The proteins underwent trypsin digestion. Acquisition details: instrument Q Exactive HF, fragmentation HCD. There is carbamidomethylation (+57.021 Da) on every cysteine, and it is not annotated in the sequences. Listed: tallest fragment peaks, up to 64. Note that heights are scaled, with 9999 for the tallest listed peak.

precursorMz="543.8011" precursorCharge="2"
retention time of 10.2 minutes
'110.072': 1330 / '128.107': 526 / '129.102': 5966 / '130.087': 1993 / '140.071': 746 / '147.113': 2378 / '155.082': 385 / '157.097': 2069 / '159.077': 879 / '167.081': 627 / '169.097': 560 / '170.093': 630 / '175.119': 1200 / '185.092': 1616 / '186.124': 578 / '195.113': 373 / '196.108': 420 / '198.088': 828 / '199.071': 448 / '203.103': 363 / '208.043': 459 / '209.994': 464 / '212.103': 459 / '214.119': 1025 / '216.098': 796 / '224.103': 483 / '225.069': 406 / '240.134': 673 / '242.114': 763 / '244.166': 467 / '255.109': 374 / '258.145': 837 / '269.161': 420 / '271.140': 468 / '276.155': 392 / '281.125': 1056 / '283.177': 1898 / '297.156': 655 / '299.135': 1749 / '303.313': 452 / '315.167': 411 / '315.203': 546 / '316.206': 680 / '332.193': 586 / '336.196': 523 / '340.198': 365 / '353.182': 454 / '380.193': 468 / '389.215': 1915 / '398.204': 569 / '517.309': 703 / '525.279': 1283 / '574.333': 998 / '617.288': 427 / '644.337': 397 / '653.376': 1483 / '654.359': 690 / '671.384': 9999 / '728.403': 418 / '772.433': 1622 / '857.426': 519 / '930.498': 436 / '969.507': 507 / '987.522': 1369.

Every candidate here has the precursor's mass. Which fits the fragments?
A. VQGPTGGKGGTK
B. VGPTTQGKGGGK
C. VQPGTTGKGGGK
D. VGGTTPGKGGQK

D, i.e. VGGTTPGKGGQK. How many b and y ions does each candidate match? 2 for A, 4 for B, 2 for C and 13 for D.

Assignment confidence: 99%
Peak labels: 129.102 a2, 130.087 y1-NH3, 147.113 y1, 155.082 PG internal, 157.097 b2, 159.077 GT internal, 185.092 TT-H2O internal, 186.124 a3, 196.108 b3-H2O, 198.088 GGT-H2O internal, 203.103 TT internal, 214.119 b3, 216.098 GGT internal, 258.145 y2-NH3, 283.177 PGK internal, 297.156 b4-H2O, 315.167 b4, 332.193 y3, 336.196 y7^2, 340.198 PGKG internal, 389.215 y4, 398.204 b5-H2O, 517.309 y5, 525.279 PGKGGQ internal, 574.333 y6, 654.359 y7-NH3, 671.384 y7, 772.433 y8, 930.498 y10, 969.507 y11-H2O, 987.522 y11